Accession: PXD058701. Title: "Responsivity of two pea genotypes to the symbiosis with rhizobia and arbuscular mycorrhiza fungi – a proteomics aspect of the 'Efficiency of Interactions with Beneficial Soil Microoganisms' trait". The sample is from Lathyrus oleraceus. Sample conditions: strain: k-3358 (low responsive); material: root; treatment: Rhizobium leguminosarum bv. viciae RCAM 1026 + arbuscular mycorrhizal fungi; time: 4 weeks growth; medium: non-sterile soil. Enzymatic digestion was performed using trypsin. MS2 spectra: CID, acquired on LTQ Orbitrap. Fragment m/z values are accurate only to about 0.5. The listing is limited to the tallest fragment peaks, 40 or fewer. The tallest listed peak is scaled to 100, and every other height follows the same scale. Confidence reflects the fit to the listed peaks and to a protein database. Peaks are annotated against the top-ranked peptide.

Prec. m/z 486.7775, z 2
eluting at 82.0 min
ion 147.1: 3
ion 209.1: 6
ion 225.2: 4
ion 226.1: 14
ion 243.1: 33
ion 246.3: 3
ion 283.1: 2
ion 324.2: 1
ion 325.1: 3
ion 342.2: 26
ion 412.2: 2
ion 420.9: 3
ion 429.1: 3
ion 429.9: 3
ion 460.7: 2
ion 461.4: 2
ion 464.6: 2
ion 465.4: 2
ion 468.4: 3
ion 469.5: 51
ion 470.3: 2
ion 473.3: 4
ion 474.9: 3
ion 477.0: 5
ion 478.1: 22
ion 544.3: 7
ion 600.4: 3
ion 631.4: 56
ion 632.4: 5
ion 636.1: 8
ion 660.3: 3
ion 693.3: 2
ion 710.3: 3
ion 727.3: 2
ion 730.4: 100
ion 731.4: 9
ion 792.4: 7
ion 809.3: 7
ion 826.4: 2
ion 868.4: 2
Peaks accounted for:
147.1,y1
226.1,b2-NH3
243.1,b2
246.3,y2
324.2,b3-H2O
325.1,b3-NH3
342.2,b3
412.2,b4-NH3
429.1,b4
473.3,y4
478.1,precursor-H2O^2+
544.3,y5
631.4,y6
632.4,y6 isotope
710.3,b7-NH3
727.3,b7
730.4,y7
731.4,y7 isotope
826.4,b8
Candidate sequences:
* NQVSANLVK - almost certain, 99%
Modified residues: none
Molecular formula: C41H73N13O14
Error: +0.5 ppm
Share of listed intensity explained: 72%
Bonds covered: 6 of 8
Protein's organism: Pisum sativum